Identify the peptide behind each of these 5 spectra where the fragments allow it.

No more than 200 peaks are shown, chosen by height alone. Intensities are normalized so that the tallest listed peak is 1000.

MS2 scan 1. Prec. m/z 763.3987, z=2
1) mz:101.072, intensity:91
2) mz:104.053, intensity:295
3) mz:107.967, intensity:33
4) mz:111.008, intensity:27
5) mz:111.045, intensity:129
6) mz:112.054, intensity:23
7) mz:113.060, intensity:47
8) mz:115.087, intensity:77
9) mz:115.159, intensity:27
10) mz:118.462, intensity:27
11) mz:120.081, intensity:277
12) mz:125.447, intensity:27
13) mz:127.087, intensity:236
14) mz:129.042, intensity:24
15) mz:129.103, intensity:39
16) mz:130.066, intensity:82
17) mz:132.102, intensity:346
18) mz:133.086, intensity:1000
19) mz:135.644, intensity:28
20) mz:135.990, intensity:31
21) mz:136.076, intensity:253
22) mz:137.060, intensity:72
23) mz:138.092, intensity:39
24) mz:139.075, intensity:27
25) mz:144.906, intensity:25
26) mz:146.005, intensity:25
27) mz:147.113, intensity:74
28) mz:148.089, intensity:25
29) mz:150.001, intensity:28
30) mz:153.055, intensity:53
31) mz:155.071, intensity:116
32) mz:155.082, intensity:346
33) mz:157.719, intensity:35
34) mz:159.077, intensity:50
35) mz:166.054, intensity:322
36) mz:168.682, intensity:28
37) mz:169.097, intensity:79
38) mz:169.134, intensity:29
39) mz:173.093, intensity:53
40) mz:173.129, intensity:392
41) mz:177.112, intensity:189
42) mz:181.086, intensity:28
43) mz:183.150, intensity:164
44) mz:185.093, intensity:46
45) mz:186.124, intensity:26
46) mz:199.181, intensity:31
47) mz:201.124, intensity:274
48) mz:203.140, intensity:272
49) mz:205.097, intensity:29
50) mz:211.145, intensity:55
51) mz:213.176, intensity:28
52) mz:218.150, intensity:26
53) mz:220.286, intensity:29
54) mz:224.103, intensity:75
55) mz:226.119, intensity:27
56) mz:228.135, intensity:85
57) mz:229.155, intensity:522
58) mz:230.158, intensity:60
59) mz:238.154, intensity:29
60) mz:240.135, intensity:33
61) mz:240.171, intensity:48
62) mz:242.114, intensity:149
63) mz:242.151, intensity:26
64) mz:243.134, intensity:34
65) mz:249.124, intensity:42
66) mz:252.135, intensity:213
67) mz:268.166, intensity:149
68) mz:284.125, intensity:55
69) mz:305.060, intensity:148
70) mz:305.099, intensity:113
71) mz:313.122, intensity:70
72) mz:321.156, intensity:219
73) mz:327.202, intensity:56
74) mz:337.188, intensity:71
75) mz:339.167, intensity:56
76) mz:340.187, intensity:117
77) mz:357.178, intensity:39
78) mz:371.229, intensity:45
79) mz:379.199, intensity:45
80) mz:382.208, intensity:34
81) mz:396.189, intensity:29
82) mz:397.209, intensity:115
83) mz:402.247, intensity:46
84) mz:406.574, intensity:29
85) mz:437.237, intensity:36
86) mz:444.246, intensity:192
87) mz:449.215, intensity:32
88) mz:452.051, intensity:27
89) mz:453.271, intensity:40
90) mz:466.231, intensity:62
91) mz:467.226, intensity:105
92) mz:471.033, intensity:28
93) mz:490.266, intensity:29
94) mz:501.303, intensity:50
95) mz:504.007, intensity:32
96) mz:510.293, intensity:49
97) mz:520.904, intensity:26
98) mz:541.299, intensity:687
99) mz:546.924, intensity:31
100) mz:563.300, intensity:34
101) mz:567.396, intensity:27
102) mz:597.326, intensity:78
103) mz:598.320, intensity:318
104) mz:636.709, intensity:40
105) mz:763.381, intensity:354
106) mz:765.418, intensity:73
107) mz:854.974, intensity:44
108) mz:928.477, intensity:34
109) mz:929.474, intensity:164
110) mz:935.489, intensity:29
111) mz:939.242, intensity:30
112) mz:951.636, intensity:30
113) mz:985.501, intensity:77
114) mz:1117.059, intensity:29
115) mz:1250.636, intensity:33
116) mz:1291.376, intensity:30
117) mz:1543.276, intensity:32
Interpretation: GPLELSPAYGPPGSAL
Est. probability: 99%
Precursor error: +0.3 ppm
Cleavages seen: 11 of 15
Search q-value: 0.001
Termini: one end was not made by the enzyme
Annotated peaks:
y1	132.102
y2	203.140
y5	444.246
y6	541.299
y7	598.320
y10	929.474
b2	155.082
b3	268.166
b4	397.209
b5	510.293
b6	597.326
b8	765.418
b9	928.477
b10	985.501
b4-H2O	379.199
a2	127.087
a3	240.171
internal PGS-H2O	224.103
internal PGS	242.114
internal GPP	252.135
internal PPGS	339.167
internal PLE	340.187
internal PLEL	453.271
Y immonium	136.076

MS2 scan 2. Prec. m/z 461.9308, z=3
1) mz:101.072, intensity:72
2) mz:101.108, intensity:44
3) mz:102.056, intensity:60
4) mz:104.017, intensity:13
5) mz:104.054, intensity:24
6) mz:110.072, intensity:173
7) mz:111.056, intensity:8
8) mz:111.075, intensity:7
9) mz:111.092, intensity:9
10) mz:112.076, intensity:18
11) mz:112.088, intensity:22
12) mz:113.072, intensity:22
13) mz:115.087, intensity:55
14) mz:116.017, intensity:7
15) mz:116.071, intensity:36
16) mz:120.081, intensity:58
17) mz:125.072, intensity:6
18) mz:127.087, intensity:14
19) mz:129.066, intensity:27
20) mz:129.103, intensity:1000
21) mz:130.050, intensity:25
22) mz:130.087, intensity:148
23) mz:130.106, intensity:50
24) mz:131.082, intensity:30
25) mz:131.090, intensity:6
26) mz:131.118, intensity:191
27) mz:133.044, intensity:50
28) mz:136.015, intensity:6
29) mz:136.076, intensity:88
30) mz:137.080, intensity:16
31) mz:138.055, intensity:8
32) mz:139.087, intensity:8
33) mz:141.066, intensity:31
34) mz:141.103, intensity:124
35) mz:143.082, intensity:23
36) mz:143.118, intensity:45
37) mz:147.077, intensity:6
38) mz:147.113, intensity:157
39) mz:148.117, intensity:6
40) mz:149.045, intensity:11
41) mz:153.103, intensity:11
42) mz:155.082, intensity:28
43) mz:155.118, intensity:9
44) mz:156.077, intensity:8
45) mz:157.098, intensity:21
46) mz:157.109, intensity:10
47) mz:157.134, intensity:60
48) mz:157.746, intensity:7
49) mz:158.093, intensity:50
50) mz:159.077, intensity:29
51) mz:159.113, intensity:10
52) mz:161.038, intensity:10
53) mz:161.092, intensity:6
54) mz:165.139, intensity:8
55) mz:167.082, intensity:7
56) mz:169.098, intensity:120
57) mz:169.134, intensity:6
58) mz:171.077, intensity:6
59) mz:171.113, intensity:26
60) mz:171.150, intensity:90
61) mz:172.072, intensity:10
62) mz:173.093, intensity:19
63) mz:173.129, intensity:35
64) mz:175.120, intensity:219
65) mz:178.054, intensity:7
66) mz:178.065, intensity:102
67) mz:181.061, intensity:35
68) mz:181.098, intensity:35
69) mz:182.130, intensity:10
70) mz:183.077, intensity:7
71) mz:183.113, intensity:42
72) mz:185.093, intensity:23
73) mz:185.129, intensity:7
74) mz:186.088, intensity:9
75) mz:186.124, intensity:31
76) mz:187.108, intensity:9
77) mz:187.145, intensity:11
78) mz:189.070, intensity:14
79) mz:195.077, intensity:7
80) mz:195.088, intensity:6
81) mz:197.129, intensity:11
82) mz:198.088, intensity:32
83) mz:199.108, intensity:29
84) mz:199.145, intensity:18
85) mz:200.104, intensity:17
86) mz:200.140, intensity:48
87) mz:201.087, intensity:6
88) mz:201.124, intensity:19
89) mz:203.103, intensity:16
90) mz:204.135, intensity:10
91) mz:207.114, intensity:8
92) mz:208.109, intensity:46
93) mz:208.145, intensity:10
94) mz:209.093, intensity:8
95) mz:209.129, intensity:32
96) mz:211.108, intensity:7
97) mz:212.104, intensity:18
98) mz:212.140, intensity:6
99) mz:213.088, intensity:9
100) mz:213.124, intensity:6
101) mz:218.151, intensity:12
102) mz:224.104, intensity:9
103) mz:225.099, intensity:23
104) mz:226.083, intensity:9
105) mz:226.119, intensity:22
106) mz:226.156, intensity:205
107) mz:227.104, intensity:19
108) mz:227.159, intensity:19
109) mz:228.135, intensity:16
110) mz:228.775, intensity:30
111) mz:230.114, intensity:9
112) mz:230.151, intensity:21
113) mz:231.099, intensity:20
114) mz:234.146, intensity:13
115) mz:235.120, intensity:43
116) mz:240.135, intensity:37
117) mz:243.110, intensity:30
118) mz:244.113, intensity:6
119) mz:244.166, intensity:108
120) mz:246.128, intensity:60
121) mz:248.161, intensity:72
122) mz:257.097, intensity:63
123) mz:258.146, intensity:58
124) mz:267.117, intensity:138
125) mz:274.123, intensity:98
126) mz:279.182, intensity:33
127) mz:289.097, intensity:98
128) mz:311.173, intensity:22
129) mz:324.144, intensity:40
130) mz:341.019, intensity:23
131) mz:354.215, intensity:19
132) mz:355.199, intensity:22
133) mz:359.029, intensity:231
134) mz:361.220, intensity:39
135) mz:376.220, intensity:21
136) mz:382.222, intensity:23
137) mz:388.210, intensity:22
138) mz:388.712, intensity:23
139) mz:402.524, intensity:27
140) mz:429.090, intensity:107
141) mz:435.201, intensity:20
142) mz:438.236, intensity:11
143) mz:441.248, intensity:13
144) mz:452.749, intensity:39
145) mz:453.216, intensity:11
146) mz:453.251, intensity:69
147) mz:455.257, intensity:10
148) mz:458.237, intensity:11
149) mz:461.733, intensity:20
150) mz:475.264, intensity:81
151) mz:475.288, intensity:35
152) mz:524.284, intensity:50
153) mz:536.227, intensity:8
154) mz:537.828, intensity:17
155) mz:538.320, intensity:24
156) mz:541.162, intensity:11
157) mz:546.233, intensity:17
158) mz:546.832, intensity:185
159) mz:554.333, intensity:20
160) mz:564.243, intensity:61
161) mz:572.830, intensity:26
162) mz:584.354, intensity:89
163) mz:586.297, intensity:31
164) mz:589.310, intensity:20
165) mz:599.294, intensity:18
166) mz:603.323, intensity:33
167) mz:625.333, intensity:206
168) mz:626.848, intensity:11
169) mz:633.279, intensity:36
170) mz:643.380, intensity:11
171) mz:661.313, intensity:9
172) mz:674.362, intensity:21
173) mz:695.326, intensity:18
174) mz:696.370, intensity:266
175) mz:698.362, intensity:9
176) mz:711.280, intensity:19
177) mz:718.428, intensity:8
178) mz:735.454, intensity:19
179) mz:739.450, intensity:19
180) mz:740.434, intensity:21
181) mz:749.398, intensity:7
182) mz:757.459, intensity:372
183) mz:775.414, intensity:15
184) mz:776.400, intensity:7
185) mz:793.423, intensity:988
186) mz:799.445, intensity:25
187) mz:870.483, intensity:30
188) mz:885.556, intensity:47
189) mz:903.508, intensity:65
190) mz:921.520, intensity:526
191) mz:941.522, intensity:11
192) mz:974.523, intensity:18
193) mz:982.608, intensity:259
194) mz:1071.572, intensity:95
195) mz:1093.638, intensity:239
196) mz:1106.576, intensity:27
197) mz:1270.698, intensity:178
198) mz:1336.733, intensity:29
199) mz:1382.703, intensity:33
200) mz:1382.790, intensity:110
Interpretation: LC(cam)QPKPK(cam)VQTK
Est. probability: 75%
Annotated peaks:
y1	147.113
y2	248.161
y3	376.220
y4	475.288
y6	757.459
y7	885.556
y8	982.608
y10	1270.698
b2	274.123
b7++	455.257
y1-H2O	129.103
y1-NH3	130.087
y2-H2O	230.151
y2-NH3++	116.071
y5-NH3	643.380
y6-H2O	739.450
y6-NH3	740.434
y9-NH3	1093.638
y9-H2O++	546.832
y10-H2O++	626.848
a2	246.128
Q immonium	101.072
K immonium	101.108
C(cam) immonium	133.044
y1-H2O 13C	130.106
y1-NH3 13C	131.090
y1 13C	148.117

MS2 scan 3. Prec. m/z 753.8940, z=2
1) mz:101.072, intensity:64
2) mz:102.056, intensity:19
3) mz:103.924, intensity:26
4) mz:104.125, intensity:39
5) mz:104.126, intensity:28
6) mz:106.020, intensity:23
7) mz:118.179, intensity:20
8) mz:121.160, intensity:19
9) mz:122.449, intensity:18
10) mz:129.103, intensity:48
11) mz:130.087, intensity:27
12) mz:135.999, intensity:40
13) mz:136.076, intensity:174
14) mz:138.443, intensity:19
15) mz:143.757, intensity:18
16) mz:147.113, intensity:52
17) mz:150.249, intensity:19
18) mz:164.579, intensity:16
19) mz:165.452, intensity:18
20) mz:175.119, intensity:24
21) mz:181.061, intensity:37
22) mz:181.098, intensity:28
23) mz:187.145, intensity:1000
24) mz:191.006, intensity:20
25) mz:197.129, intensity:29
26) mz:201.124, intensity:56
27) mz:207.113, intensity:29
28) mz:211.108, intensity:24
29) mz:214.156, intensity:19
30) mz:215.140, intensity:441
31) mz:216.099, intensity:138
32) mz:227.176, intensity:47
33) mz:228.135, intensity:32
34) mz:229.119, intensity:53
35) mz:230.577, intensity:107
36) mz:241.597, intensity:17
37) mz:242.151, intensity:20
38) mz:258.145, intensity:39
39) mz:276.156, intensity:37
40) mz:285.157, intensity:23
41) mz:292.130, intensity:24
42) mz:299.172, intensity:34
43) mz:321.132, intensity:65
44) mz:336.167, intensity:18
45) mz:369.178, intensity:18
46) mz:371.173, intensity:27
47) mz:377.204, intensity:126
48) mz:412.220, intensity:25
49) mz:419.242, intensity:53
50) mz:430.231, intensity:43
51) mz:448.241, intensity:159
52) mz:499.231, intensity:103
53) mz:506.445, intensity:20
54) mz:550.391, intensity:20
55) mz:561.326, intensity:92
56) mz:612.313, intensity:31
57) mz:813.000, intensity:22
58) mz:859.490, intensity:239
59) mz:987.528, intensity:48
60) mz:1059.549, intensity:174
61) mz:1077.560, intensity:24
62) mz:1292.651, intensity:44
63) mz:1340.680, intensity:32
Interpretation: TLSQW(diox)GLQIATEK
Est. probability: 90%
Precursor error: +0.6 ppm
Cleavages seen: 8 of 12
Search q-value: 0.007
Annotated peaks:
y1	147.113
y2	276.156
y3	377.204
y4	448.241
y5	561.326
y8	859.490
y9	1077.560
y11	1292.651
b2	215.140
b4	430.231
b9	1059.549
y1-H2O	129.103
y1-NH3	130.087
y2-H2O	258.145
b2-H2O	197.129
b4-H2O	412.220
a2	187.145
internal LS	201.124
internal LQ-CO	214.156
internal SQ	216.099
internal LQ	242.151
internal GLQ	299.172
Q immonium	101.072
E immonium	102.056

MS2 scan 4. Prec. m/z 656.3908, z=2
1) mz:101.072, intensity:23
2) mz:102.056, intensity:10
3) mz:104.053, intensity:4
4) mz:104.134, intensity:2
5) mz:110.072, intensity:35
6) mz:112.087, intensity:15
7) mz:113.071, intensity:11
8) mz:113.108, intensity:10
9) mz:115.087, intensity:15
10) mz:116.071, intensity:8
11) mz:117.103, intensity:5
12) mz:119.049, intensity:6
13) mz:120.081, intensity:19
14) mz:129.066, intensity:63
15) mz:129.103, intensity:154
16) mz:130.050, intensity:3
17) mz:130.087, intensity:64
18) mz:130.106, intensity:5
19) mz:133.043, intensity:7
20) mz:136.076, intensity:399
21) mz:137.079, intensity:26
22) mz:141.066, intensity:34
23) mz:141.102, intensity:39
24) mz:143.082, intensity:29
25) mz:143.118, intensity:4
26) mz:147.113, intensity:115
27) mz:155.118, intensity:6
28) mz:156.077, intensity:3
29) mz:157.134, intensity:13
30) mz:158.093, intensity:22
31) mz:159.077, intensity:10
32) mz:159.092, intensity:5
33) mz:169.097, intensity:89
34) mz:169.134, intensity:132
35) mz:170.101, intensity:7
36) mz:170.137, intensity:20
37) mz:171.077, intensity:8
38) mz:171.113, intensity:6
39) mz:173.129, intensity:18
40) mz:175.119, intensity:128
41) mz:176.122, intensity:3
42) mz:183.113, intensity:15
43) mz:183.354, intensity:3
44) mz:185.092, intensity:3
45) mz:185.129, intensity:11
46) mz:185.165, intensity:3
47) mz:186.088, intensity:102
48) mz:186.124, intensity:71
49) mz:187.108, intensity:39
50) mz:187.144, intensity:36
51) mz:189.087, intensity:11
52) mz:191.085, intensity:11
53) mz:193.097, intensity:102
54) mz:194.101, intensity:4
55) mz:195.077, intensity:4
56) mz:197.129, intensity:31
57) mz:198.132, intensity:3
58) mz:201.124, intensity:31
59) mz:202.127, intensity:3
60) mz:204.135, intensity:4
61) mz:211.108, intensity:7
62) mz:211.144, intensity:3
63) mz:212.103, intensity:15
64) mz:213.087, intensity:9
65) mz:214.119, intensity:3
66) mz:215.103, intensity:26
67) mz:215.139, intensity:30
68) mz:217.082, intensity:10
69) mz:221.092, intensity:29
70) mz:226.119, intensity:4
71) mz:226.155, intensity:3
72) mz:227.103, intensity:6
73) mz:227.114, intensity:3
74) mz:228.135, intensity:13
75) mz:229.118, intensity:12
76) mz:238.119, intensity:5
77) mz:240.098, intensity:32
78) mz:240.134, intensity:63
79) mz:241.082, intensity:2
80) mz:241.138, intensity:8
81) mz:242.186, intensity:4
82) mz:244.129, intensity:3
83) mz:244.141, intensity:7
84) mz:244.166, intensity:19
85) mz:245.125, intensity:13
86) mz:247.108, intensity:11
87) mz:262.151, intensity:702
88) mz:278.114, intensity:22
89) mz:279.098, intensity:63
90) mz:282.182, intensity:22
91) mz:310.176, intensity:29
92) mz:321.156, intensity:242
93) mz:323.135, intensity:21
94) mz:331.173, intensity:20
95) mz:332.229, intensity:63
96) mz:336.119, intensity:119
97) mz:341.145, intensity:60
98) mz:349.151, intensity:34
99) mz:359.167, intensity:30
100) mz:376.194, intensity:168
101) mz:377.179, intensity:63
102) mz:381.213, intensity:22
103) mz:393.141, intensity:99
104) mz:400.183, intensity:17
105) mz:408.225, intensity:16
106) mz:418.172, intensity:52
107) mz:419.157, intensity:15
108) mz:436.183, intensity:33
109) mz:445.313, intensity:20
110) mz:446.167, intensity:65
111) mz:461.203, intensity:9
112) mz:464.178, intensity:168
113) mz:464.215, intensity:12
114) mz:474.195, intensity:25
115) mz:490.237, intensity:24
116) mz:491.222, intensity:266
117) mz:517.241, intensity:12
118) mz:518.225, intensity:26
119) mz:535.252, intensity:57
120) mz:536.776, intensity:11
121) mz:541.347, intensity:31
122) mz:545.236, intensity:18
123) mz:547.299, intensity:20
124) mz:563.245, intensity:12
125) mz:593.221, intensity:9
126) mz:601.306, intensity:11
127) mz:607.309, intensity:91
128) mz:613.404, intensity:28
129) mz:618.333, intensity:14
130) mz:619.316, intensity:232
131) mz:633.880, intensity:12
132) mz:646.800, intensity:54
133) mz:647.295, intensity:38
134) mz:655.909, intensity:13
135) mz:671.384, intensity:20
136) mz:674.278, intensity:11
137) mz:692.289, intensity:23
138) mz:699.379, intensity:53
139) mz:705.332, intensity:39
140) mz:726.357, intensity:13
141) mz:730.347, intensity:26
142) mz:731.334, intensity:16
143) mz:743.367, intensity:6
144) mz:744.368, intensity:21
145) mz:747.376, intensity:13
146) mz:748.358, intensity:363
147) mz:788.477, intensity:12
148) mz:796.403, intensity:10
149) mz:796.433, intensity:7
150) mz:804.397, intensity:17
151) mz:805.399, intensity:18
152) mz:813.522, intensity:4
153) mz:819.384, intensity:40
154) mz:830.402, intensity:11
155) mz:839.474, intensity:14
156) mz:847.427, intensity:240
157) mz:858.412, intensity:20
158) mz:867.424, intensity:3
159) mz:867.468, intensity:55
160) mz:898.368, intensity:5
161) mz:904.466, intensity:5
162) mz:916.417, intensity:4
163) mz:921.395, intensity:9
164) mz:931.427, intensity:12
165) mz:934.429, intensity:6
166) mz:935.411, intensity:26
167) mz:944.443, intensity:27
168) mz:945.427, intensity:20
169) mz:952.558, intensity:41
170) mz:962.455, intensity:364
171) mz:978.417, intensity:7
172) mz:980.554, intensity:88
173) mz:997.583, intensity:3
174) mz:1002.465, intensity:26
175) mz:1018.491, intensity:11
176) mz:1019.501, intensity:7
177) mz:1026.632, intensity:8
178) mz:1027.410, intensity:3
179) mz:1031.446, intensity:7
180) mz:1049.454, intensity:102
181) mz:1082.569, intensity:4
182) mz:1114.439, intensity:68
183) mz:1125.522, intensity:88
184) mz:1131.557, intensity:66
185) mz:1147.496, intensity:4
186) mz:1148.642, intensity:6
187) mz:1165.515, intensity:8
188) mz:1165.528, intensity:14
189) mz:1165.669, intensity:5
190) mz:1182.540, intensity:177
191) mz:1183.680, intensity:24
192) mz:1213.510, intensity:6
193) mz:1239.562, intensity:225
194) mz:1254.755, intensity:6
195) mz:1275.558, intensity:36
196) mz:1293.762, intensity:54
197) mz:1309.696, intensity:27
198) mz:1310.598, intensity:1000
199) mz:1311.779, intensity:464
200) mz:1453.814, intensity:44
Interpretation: ERGGVSLPALK(cam)K
Est. probability: 25%
Annotated peaks:
y1	147.113
y2	332.229
y3	445.313
y5	613.404
y7	813.522
y10	1026.632
b7	699.379
b8	796.433
b9	867.468
b10	980.554
b11	1165.669
y1-H2O	129.103
y1-NH3	130.087
b11-NH3	1148.642
a1	102.056
a7	671.384
a9	839.474
a10	952.558
parent	1311.779
R-NH3 immonium	112.087
y1-H2O 13C	130.106

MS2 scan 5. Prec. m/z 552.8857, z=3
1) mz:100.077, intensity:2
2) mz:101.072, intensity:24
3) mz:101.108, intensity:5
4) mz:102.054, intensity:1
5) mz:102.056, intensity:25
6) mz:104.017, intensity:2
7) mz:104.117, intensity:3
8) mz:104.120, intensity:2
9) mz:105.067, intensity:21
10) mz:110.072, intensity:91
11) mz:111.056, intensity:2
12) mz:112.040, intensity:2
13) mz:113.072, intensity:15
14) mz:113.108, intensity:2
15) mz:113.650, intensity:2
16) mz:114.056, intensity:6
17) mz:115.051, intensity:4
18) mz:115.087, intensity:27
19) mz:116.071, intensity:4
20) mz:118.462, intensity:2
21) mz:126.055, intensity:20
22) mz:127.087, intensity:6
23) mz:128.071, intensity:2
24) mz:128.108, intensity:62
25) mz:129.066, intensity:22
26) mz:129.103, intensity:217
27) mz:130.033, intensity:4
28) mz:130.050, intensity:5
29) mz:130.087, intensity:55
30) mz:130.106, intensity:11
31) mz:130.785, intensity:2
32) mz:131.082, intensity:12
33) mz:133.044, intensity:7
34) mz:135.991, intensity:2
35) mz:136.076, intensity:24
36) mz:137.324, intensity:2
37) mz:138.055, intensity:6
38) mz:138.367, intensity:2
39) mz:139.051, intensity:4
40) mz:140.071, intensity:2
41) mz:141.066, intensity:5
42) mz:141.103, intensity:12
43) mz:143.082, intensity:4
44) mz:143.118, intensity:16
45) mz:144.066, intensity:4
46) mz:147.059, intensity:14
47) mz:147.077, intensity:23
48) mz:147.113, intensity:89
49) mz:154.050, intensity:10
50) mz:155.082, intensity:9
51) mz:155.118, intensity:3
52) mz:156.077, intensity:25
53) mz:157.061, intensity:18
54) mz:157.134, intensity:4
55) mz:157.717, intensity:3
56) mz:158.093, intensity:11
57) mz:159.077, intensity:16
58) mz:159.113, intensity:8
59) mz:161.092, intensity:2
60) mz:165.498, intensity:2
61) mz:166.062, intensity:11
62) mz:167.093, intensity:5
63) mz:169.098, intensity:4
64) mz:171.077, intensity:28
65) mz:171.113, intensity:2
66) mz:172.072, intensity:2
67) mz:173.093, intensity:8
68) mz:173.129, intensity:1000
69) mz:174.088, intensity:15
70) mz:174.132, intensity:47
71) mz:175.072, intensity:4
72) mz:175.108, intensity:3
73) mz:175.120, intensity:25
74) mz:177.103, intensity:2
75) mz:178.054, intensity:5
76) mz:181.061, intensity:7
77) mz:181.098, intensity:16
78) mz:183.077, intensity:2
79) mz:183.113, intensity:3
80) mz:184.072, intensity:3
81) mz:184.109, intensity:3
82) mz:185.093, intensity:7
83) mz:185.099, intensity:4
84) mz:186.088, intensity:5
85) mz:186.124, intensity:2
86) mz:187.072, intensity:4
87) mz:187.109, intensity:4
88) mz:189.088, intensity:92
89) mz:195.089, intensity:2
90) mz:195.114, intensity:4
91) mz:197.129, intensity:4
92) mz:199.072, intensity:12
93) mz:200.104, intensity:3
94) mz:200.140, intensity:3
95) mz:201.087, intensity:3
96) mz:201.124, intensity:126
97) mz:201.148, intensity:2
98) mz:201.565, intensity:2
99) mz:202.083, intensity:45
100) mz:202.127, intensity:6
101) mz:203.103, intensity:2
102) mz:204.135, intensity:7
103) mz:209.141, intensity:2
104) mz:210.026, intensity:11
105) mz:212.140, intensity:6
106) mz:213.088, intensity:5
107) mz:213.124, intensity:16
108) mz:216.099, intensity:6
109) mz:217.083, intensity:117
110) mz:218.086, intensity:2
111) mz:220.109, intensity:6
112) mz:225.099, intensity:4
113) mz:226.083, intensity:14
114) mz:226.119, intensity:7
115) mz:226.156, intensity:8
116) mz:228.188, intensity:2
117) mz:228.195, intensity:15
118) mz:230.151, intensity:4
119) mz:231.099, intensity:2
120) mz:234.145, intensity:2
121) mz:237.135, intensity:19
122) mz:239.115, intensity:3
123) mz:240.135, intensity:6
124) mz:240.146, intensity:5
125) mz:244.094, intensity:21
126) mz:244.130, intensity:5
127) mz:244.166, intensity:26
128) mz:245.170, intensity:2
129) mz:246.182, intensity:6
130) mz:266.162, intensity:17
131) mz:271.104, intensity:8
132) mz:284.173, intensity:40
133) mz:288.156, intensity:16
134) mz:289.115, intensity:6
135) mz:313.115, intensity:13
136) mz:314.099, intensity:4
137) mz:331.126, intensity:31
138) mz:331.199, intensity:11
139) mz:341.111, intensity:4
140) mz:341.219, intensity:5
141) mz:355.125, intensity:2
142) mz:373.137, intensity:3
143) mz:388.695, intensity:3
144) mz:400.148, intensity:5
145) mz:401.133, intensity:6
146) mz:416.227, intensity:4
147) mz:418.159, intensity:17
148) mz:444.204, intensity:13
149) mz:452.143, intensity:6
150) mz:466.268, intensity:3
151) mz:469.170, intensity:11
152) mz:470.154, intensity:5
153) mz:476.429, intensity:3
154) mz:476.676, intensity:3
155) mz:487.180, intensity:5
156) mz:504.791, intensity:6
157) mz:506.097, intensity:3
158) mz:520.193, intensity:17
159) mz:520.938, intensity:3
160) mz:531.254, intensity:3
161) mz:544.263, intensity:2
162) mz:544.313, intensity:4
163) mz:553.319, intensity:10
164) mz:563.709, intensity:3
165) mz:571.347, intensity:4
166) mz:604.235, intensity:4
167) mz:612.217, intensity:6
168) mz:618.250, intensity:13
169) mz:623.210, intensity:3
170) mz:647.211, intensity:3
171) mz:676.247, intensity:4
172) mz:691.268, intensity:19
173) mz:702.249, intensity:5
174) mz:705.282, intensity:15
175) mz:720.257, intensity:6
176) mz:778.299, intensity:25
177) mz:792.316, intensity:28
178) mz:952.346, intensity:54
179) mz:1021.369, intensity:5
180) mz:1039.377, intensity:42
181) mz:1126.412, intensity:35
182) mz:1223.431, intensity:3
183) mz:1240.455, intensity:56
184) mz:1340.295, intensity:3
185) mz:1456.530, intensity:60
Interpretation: SISENSSC(cam)SSC(pam)C(cam)HK
Est. probability: 90%
Precursor error: +0.9 ppm
Cleavages seen: 12 of 13
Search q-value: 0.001
Annotated peaks:
y1	147.113
y2	284.173
y3	444.204
y4	618.250
y5	705.282
y6	792.316
y7	952.346
y7++	476.676
y8	1039.377
y8++	520.193
y9	1126.412
y9++	563.709
y10	1240.455
y12	1456.530
b2	201.124
b3	288.156
y1-H2O	129.103
y1-NH3	130.087
y2-H2O	266.162
y8-H2O	1021.369
y10-NH3	1223.431
y10-NH3++	612.217
y11-H2O++	676.247
y12-NH3++	720.257
b2-H2O	183.113
a2	173.129
internal SS-CO	147.077
internal SS-H2O	157.061
internal NS-CO	174.088
internal SS	175.072
internal NS-H2O	184.072
internal SE-CO	189.088
internal SE-H2O	199.072
internal NS	202.083
internal EN-CO	216.099
internal SE	217.083
internal EN-H2O	226.083
internal EN	244.094
internal NSS-H2O	271.104
internal NSS	289.115
internal SEN-H2O	313.115
internal SEN	331.126
internal SENS	418.159
K immonium	101.108
E immonium	102.056
H immonium	110.072
C(cam) immonium	133.044
a2 13C	174.132
internal SE 13C	218.086

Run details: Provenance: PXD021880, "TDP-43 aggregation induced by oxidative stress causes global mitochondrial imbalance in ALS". Sample from Mus musculus. The proteins underwent trypsin digestion. MS/MS acquired on Q Exactive HF. Fragment peaks have been charge-reduced to 1+ wherever their charge could be determined.